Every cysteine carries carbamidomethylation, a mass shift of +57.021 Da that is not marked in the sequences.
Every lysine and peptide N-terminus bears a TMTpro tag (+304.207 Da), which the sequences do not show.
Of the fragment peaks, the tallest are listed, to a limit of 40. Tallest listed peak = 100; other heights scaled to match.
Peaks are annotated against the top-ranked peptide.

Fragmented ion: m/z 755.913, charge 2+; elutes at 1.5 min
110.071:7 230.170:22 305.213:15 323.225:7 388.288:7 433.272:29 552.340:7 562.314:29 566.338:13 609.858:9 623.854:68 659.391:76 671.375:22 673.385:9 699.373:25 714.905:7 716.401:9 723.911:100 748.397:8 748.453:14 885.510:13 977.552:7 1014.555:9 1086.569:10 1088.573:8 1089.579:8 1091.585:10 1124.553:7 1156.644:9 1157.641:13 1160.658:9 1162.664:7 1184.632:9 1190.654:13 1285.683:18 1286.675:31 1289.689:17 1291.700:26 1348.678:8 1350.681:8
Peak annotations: immonium H at 110.07 | intact tag at 305.21 | b1 at 433.27 | b2 at 562.31 | b4^2 at 566.34 | b5^2 at 623.85 | a3 at 671.38 | b6^2 at 673.39 | b3 at 699.37 | precursor-CH4SO^2 at 723.91 | y4-CH4SO at 748.45 | y5-CH4SO at 885.51 | y6-CH4SO at 1014.56
Hits:
* QEHKDVM[Oxidation] (98%)
Modifications: oxidation on M7 | Chemical formula: C52[13C]14H109N13[15N]4O20S | Calculated monoisotopic mass: 1509.8107 Da | Protein match: Glial fibrillary acidic protein (GFAP, P14136) | Organism: Homo sapiens | Observed mass: 1509.811 Da | Order not shown by the fragments: none

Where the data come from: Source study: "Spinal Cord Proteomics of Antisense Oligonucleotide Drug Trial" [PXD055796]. Material from Homo sapiens was analysed. Conditions of this sample: run type: fraction series; material: spinal cord tissue; extract: high-pH reversed-phase peptide fraction; fraction: 57. Protein digestion was performed with trypsin. The fragmentation method was HCD, and the measurements were made on Orbitrap Astral.